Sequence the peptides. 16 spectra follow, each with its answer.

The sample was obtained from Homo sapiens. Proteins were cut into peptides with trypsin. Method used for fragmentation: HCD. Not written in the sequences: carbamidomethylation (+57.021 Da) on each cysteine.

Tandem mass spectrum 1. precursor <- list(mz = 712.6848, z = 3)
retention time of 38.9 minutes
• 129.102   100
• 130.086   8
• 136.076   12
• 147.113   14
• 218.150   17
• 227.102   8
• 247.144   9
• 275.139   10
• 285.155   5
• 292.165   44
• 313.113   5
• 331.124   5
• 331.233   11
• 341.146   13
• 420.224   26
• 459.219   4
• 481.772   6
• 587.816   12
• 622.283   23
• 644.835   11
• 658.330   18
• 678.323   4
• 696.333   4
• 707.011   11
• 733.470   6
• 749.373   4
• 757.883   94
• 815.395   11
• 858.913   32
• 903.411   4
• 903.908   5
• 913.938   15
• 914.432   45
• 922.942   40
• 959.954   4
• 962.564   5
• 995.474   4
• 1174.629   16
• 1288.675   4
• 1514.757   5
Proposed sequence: YKQSDPENPDNDRFVLAK
Match confidence: 0.99
Precursor error: +2.0 ppm | Cleavages seen: 12 of 17 | Source protein: Transketolase-like protein 1 (TKTL1, P51854) | Location: 67-84 | Protein's organism: Homo sapiens
Fragment ions: 129.102 [y1-H2O]; 130.086 [y1-NH3]; 136.076 [Imm-Y]; 147.113 [y1]; 218.150 [y2]; 227.102 [int PE]; 247.144 [int FV]; 275.139 [b2-NH3]; 292.165 [b2]; 313.113 [int QSD-H2O]; 331.124 [int QSD]; 331.233 [y3]; 341.146 [int PEN]; 420.224 [b3]; 459.219 [int KQSD]; 481.772 [y8++]; 587.816 [y10++]; 622.283 [b5]; 644.835 [y11++]; 658.330 [y17+++]; 707.011 [parent-NH3+++]; 733.470 [y6]; 749.373 [y13-NH3++]; 757.883 [y13++]; 815.395 [y14++]; 858.913 [y15++]; 903.411 [b15++]; 903.908 [b15++ isotope]; 913.938 [y16-H2O++]; 914.432 [y16-NH3++]; 922.942 [y16++]; 959.954 [b16++]; 995.474 [b17++]; 1174.629 [y10]; 1288.675 [y11]; 1514.757 [y13]

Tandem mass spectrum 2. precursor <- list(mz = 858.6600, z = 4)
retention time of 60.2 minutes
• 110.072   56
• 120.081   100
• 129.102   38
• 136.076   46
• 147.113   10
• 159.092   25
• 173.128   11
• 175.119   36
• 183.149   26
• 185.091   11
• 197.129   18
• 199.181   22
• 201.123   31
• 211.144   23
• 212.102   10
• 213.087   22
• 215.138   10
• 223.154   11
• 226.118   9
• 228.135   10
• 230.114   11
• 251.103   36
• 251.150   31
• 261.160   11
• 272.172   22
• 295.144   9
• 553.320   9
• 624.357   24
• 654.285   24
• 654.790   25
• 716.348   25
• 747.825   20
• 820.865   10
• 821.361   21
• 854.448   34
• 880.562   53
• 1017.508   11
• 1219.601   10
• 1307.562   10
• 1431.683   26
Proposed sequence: HLLEQHGDDFDWFFLVPDTTYTEAHGLAR as its M+1 isotope
Match confidence: 0.90
Cleavages seen: 10 of 28 | Source protein: Chondroitin sulfate synthase 2 (CHPF, Q8IZ52) | Location: 183-211 | Protein's organism: Homo sapiens
Fragment ions: 110.072 [Imm-H]; 120.081 [Imm-F]; 136.076 [Imm-Y]; 159.092 [Imm-W]; 175.119 [y1]; 185.091 [int PD-CO]; 197.129 [int VP]; 213.087 [int PD]; 223.154 [a2]; 251.150 [b2]; 261.160 [int FL]; 295.144 [int FF]; 553.320 [y5]; 624.357 [y6]; 654.285 [b11++]; 654.790 [b11++ isotope]; 716.348 [y13++]; 820.865 [b13++]; 821.361 [b13++ isotope]; 854.448 [y8]; 1017.508 [y9]; 1219.601 [y11]; 1307.562 [b11]; 1431.683 [y13]

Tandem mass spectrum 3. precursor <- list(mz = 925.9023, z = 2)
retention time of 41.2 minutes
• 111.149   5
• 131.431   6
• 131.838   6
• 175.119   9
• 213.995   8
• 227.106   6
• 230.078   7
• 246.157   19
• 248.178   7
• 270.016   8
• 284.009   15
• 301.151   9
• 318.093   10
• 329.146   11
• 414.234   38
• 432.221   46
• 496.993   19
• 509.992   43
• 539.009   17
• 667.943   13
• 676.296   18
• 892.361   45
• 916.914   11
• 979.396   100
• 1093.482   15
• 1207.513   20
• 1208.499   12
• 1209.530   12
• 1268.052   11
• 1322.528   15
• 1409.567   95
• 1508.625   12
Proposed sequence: LGN(+0.98)GVSDDLSSEEDGEAR
Match confidence: 0.98
Precursor error: +4.7 ppm | Cleavages seen: 10 of 17 | Source protein: Protein PHTF1 (PHTF1, Q9UMS5) | Location: 267-284 | Protein's organism: Homo sapiens
Fragment ions: 175.119 [y1]; 230.078 [int GN(+0.98)G]; 246.157 [y2]; 318.093 [int SDD]; 329.146 [int GN(+0.98)GV]; 432.221 [y4]; 676.296 [y6]; 892.361 [y8]; 979.396 [y9]; 1207.513 [y11]; 1322.528 [y12]; 1409.567 [y13]; 1508.625 [y14]

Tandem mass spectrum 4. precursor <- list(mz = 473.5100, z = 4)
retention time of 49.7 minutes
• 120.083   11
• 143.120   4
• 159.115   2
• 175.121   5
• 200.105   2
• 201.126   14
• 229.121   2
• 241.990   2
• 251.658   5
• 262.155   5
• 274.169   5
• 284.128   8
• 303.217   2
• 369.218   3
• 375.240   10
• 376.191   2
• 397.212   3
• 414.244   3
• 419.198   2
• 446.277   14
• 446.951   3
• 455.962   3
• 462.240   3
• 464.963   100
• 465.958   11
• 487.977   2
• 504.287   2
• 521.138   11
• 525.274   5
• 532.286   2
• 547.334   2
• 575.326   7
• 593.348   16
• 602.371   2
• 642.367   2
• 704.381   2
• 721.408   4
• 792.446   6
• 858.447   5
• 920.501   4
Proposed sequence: AKDFLPADIQAQFAISR
Match confidence: 0.99
Precursor error: +5.8 ppm | Cleavages seen: 11 of 16 | Source protein: Sorting nexin-8 (SNX8, Q9Y5X2) | Location: 206-222 | Protein's organism: Homo sapiens
Fragment ions: 120.083 [Imm-F]; 175.121 [y1]; 262.155 [y2]; 284.128 [int PAD]; 375.240 [y3]; 376.191 [int DFL]; 397.212 [int LPAD]; 446.277 [y4]; 462.240 [b4]; 504.287 [int KDFL]; 525.274 [int PADIQ]; 547.334 [a5]; 575.326 [b5]; 593.348 [y5]; 704.381 [y6-NH3]; 721.408 [y6]; 792.446 [y7]; 858.447 [b8]; 920.501 [y8]

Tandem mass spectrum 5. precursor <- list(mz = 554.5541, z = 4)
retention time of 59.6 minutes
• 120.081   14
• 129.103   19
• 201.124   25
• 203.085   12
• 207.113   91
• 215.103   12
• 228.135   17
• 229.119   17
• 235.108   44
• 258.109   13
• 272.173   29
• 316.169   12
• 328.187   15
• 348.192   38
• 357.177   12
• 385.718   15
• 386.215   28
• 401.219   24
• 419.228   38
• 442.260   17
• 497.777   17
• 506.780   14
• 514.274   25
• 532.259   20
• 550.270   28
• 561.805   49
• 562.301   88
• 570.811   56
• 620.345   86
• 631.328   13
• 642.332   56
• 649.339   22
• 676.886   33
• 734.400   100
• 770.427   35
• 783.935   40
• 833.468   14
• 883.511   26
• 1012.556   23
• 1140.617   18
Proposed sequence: SFLAMVVDIVQELKQQNPR
Match confidence: 0.99
Precursor error: +1.9 ppm | Cleavages seen: 16 of 18 | Source protein: Pyridoxal kinase (PDXK, O00764) | Location: 89-107 | Protein's organism: Homo sapiens
Fragment ions: 120.081 [Imm-F]; 201.124 [int DI-CO]; 203.085 [int AM]; 207.113 [a2]; 215.103 [int VD]; 228.135 [int VQ]; 229.119 [int DI]; 235.108 [b2]; 258.109 [int QE]; 272.173 [y2]; 316.169 [int LAM]; 328.187 [int VDI]; 348.192 [b3]; 357.177 [int VQE]; 385.718 [y6++]; 386.215 [y3]; 401.219 [b4-H2O]; 419.228 [b4]; 442.260 [y7++]; 497.777 [y8-H2O++]; 506.780 [y8++]; 514.274 [y4]; 532.259 [b5-H2O]; 550.270 [b5]; 561.805 [y9-H2O++]; 562.301 [y9-NH3++]; 570.811 [y9++]; 620.345 [y10++]; 631.328 [b6-H2O]; 642.332 [y5]; 649.339 [b6]; 676.886 [y11++]; 734.400 [y12++]; 770.427 [y6]; 783.935 [y13++]; 833.468 [y14++]; 883.511 [y7]; 1012.556 [y8]; 1140.617 [y9]

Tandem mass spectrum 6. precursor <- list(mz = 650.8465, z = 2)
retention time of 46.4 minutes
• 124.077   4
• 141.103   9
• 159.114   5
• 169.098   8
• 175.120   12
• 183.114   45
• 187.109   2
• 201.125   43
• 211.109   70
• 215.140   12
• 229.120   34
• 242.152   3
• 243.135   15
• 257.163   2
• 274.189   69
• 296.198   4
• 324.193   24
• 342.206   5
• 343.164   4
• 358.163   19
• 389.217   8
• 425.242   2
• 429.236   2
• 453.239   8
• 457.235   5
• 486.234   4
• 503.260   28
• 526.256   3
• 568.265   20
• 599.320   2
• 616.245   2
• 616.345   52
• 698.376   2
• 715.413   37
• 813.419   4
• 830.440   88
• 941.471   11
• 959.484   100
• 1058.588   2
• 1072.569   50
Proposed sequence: (+42.01)-SVIEDVINDVR
Match confidence: 0.99
Precursor error: +8.8 ppm | Cleavages seen: 9 of 10 | Source protein: Transcription initiation factor IIA subunit 1 (GTF2A1, P52655) | Location: 16-26 | Protein's organism: Homo sapiens
Fragment ions: 175.120 [y1]; 201.125 [a2]; 211.109 [b2-H2O]; 215.140 [int IE-CO]; 229.120 [b2]; 243.135 [int IE]; 257.163 [y2-NH3]; 274.189 [y2]; 324.193 [b3-H2O]; 342.206 [b3]; 343.164 [int IND]; 358.163 [int IED]; 389.217 [y3]; 453.239 [b4-H2O]; 457.235 [int VIED]; 486.234 [y4-NH3]; 503.260 [y4]; 568.265 [b5-H2O]; 599.320 [y5-NH3]; 616.345 [y5]; 715.413 [y6]; 813.419 [y7-NH3]; 830.440 [y7]; 941.471 [y8-H2O]; 959.484 [y8]; 1072.569 [y9]

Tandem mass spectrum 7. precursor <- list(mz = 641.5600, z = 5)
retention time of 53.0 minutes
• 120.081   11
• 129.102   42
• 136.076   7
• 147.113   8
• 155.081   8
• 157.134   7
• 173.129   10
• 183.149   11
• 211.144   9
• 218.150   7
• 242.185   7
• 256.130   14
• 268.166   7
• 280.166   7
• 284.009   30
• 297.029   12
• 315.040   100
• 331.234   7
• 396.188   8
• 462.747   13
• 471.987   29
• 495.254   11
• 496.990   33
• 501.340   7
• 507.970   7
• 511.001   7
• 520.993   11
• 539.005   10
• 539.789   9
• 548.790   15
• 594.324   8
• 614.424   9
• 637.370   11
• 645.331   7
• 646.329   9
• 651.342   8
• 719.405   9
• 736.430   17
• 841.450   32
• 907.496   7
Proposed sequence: LKPPSNVVSPLEQALSQHGAHGNNLIAVLAK as its M+1 isotope
Match confidence: 0.85
Cleavages seen: 9 of 30 | Source protein: Nucleoporin NUP188 (NUP188, Q5SRE5) | Location: 827-857 | Protein's organism: Homo sapiens
Fragment ions: 129.102 [y1-H2O]; 147.113 [y1]; 218.150 [y2]; 242.185 [b2]; 331.234 [y3]; 501.340 [y5]; 614.424 [y6]; 637.370 [b6]; 719.405 [b7-NH3]; 736.430 [b7]; 907.496 [y18++]

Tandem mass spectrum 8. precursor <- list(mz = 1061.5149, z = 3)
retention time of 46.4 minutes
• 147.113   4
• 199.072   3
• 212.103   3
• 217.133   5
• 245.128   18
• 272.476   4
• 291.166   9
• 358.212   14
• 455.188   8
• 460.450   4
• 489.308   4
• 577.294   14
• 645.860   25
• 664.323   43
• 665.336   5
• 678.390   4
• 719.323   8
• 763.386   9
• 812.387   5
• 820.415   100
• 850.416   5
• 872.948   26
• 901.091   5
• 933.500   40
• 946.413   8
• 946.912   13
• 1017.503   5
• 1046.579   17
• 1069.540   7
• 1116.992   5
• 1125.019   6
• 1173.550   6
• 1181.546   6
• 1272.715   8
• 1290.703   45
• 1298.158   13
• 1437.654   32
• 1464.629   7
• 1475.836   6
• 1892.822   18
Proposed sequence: AGDSEQTLQNHQQPNGGEPFLIGVSGGTASGK as its M+1 isotope
Match confidence: 0.90
Cleavages seen: 11 of 31 | Source protein: Uridine-cytidine kinase 2 (UCK2, Q9BZX2) | Location: 2-33 | Protein's organism: Homo sapiens
Fragment ions: 147.113 [y1]; 212.103 [int PN]; 217.133 [int PF-CO]; 245.128 [int PF]; 291.166 [y3]; 358.212 [int PFL]; 455.188 [int PNGGE]; 577.294 [y7]; 645.860 [y14++]; 664.323 [y8]; 719.323 [b13++]; 763.386 [y9]; 820.415 [y10]; 872.948 [y19++]; 933.500 [y11]; 946.413 [b18++]; 946.912 [b18++ isotope]; 1046.579 [y12]; 1069.540 [y22++]; 1125.019 [b21++]; 1181.546 [b22++]; 1290.703 [y14]; 1437.654 [b13]

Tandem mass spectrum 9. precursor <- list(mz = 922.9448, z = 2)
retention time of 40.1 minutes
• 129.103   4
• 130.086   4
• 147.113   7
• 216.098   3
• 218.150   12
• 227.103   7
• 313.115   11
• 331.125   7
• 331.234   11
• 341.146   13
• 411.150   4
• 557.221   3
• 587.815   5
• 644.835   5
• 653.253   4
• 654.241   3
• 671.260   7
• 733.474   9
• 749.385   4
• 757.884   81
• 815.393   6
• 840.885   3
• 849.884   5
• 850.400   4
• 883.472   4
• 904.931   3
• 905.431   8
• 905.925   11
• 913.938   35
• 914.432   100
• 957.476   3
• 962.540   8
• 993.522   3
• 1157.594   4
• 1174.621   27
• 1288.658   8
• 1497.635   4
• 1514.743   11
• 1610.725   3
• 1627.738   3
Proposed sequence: QSDPENPDNDRFVLAK
Match confidence: 0.99
Precursor error: +2.7 ppm | Cleavages seen: 9 of 15 | Source protein: Transketolase-like protein 1 (TKTL1, P51854) | Location: 69-84 | Protein's organism: Homo sapiens
Fragment ions: 129.103 [y1-H2O]; 130.086 [y1-NH3]; 147.113 [y1]; 216.098 [b2]; 218.150 [y2]; 227.103 [int PE]; 313.115 [b3-H2O]; 331.125 [b3]; 331.234 [y3]; 341.146 [int PEN]; 411.150 [b4-NH3]; 557.221 [b5]; 587.815 [y10++]; 644.835 [y11++]; 653.253 [b6-H2O]; 654.241 [b6-NH3]; 671.260 [b6]; 733.474 [y6]; 757.884 [y13++]; 815.393 [y14++]; 840.885 [b15-H2O++]; 849.884 [b15++]; 850.400 [y15-NH3++]; 913.938 [parent-H2O++]; 914.432 [parent-NH3++]; 962.540 [y8]; 1157.594 [y10-NH3]; 1174.621 [y10]; 1288.658 [y11]; 1497.635 [b13-NH3]; 1514.743 [y13]; 1610.725 [b14-NH3]; 1627.738 [b14]

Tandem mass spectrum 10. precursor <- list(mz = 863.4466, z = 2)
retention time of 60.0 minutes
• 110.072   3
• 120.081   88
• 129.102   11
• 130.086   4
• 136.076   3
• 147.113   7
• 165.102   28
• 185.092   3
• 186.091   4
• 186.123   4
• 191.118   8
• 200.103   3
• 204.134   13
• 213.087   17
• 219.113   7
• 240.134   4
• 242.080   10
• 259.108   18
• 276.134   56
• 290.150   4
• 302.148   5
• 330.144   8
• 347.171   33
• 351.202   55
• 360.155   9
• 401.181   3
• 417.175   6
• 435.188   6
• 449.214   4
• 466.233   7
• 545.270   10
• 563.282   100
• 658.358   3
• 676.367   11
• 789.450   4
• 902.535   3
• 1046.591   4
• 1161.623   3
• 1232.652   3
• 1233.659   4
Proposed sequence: FQAFAN(+0.98)GSLLIPDFGK
Match confidence: 0.99
Precursor error: +0.7 ppm | Cleavages seen: 13 of 15 | Source protein: Immunoglobulin superfamily containing leucine-rich repeat protein (ISLR, O14498) | Location: 304-319 | Protein's organism: Homo sapiens
Fragment ions: 120.081 [Imm-F]; 129.102 [y1-H2O]; 130.086 [y1-NH3]; 147.113 [y1]; 185.092 [int PD-CO]; 186.123 [y2-H2O]; 191.118 [int AF-CO]; 200.103 [int QA]; 204.134 [y2]; 213.087 [int PD]; 219.113 [int AF]; 259.108 [b2-NH3]; 276.134 [b2]; 290.150 [int AFA]; 330.144 [b3-NH3]; 347.171 [b3]; 351.202 [y3]; 360.155 [int PDF]; 417.175 [int PDFG]; 466.233 [y4]; 545.270 [y5-H2O]; 563.282 [y5]; 658.358 [y6-H2O]; 676.367 [y6]; 789.450 [y7]; 902.535 [y8]; 1046.591 [y10]; 1161.623 [y11]; 1232.652 [y12]; 1233.659 [y12 isotope]

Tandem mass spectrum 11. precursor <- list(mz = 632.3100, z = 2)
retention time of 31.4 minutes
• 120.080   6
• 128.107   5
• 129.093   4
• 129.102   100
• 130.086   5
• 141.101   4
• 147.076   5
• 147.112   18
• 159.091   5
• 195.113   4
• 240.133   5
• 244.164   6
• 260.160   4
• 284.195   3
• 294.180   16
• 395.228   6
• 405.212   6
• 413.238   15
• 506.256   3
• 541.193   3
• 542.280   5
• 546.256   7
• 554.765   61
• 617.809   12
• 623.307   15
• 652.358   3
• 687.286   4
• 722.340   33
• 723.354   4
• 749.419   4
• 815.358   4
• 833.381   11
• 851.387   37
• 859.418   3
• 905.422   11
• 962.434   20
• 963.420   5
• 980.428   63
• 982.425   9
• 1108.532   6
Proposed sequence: (+42.01)-LKEEGNEQFK
Match confidence: 0.90
Precursor error: -7.0 ppm | Cleavages seen: 6 of 9 | Source protein: Tetratricopeptide repeat protein 1 (TTC1, Q99614) | Location: 119-128 | Protein's organism: Homo sapiens
Fragment ions: 120.080 [Imm-F]; 128.107 [a1]; 129.102 [y1-H2O]; 130.086 [y1-NH3]; 147.112 [y1]; 284.195 [b2]; 294.180 [y2]; 395.228 [b3-H2O]; 405.212 [y3-NH3]; 413.238 [b3]; 542.280 [b4]; 546.256 [y9-NH3++]; 554.765 [y9++]; 623.307 [parent-H2O++]; 722.340 [y6]; 833.381 [y7-H2O]; 851.387 [y7]; 980.428 [y8]; 1108.532 [y9]

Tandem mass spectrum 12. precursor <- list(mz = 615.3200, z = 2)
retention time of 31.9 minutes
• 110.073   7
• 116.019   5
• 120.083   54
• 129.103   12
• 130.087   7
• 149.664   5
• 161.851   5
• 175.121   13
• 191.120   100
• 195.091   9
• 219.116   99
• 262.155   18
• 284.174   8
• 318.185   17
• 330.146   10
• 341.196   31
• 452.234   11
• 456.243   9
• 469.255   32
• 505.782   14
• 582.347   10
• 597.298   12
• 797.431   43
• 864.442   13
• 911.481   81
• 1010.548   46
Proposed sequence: AFVNSQIQGHK as its M+1 isotope
Match confidence: 0.90
Cleavages seen: 7 of 10 | Source protein: Sorting nexin-8 (SNX8, Q9Y5X2) | Location: 417-427 | Protein's organism: Homo sapiens
Fragment ions: 110.073 [Imm-H]; 120.083 [Imm-F]; 129.103 [y1-H2O]; 130.087 [y1-NH3]; 191.120 [a2]; 195.091 [int GH]; 219.116 [b2]; 284.174 [y2]; 318.185 [b3]; 330.146 [int NSQ]; 341.196 [y3]; 452.234 [y4-NH3]; 456.243 [y8++]; 469.255 [y4]; 505.782 [y9++]; 582.347 [y5]; 797.431 [y7]; 911.481 [y8]; 1010.548 [y9]

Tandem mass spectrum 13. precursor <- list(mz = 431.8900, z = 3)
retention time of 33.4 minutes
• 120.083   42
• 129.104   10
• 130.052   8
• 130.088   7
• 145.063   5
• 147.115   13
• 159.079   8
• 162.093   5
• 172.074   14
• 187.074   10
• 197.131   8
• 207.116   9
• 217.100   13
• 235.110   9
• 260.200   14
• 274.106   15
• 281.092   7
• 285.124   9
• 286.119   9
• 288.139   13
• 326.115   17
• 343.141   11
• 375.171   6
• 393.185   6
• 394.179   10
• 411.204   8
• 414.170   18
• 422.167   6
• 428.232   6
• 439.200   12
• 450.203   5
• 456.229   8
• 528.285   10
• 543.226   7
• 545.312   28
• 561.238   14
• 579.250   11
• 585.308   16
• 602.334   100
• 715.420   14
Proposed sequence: FSASGELGNGNIK
Match confidence: 0.99
Precursor error: +9.3 ppm | Cleavages seen: 8 of 12 | Source protein: Proliferating cell nuclear antigen (PCNA, P12004) | Location: 169-181 | Protein's organism: Homo sapiens
Fragment ions: 120.083 [Imm-F]; 129.104 [y1-H2O]; 130.088 [y1-NH3]; 145.063 [int SG]; 147.115 [y1]; 159.079 [int SA]; 172.074 [int GN]; 187.074 [int GE]; 207.116 [a2]; 217.100 [b2-H2O]; 235.110 [b2]; 260.200 [y2]; 274.106 [int SGE]; 286.119 [int NGN]; 288.139 [b3-H2O]; 343.141 [int GNGN]; 375.171 [b4-H2O]; 393.185 [b4]; 450.203 [b5]; 528.285 [y5-NH3]; 545.312 [y5]; 561.238 [b6-H2O]; 579.250 [b6]; 585.308 [y6-NH3]; 602.334 [y6]; 715.420 [y7]

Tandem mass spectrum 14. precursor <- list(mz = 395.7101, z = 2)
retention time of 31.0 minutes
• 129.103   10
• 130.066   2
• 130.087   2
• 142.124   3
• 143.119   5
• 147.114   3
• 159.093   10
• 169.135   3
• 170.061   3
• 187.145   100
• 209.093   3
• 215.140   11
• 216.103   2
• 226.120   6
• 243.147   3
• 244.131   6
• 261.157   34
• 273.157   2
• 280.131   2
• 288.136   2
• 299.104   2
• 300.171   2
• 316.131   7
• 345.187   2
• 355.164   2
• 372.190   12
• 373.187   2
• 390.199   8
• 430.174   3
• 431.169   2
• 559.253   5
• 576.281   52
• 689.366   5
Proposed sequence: TLWENK
Match confidence: 0.99
Precursor error: +4.5 ppm | Cleavages seen: 5 of 5 | Source protein: Transcription initiation factor IIA subunit 1 (GTF2A1, P52655) | Location: 44-49 | Protein's organism: Homo sapiens
Fragment ions: 129.103 [y1-H2O]; 130.087 [y1-NH3]; 147.114 [y1]; 159.093 [Imm-W]; 187.145 [a2]; 215.140 [b2]; 243.147 [y2-H2O]; 244.131 [y2-NH3]; 261.157 [y2]; 280.131 [y4-NH3++]; 288.136 [int WE-CO]; 300.171 [int LW]; 316.131 [int WE]; 345.187 [y5++]; 372.190 [y3-H2O]; 390.199 [y3]; 430.174 [int WEN]; 559.253 [y4-NH3]; 576.281 [y4]; 689.366 [y5]

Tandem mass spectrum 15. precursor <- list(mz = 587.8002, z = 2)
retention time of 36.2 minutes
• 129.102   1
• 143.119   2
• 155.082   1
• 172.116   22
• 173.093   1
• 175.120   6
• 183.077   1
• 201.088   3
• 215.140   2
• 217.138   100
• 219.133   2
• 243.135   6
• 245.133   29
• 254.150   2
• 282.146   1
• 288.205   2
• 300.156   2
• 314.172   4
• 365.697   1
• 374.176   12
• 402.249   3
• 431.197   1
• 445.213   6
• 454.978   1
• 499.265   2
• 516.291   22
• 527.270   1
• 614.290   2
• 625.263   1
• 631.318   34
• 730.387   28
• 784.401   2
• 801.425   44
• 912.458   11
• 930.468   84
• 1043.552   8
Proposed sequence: MIEAVDNNLR
Match confidence: 0.99
Precursor error: +3.9 ppm | Cleavages seen: 9 of 9 | Source protein: Anoctamin-6 (ANO6, Q4KMQ2) | Location: 897-906 | Protein's organism: Homo sapiens
Fragment ions: 173.093 [int EA-CO]; 175.120 [y1]; 183.077 [int EA-H2O]; 201.088 [int EA]; 215.140 [int IE-CO]; 217.138 [a2]; 243.135 [int IE]; 245.133 [b2]; 282.146 [int EAV-H2O]; 288.205 [y2]; 300.156 [int EAV]; 314.172 [int IEA]; 365.697 [y6++]; 374.176 [b3]; 402.249 [y3]; 445.213 [b4]; 499.265 [y4-NH3]; 516.291 [y4]; 614.290 [y5-NH3]; 631.318 [y5]; 730.387 [y6]; 784.401 [y7-NH3]; 801.425 [y7]; 912.458 [y8-H2O]; 930.468 [y8]; 1043.552 [y9]

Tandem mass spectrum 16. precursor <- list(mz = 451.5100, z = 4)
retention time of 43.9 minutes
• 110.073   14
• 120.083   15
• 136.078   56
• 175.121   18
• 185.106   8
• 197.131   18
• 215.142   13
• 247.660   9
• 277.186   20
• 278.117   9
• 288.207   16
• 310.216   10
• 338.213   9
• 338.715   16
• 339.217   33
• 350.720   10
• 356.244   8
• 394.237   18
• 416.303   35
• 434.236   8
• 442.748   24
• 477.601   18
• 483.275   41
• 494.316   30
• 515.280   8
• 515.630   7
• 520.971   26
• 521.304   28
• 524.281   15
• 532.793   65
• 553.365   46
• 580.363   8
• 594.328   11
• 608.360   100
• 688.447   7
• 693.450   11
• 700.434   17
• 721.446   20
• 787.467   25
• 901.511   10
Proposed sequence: ELIRNIYNSFHKLR
Match confidence: 0.99
Precursor error: +8.7 ppm | Cleavages seen: 10 of 13 | Source protein: Sorting nexin-8 (SNX8, Q9Y5X2) | Location: 223-236 | Protein's organism: Homo sapiens
Fragment ions: 110.073 [Imm-H]; 120.083 [Imm-F]; 136.078 [Imm-Y]; 175.121 [y1]; 215.142 [a2]; 247.660 [b4-H2O++]; 277.186 [y4++]; 278.117 [int YN]; 288.207 [y2]; 338.213 [b3-H2O]; 350.720 [y5++]; 394.237 [y6++]; 416.303 [y3]; 442.748 [y7-NH3++]; 483.275 [y11+++]; 494.316 [b4-H2O]; 520.971 [y12+++]; 521.304 [y12+++ isotope]; 524.281 [y8-NH3++]; 532.793 [y8++]; 553.365 [y4]; 608.360 [b5-H2O]; 700.434 [y5]; 721.446 [b6-H2O]; 787.467 [y6]; 901.511 [y7]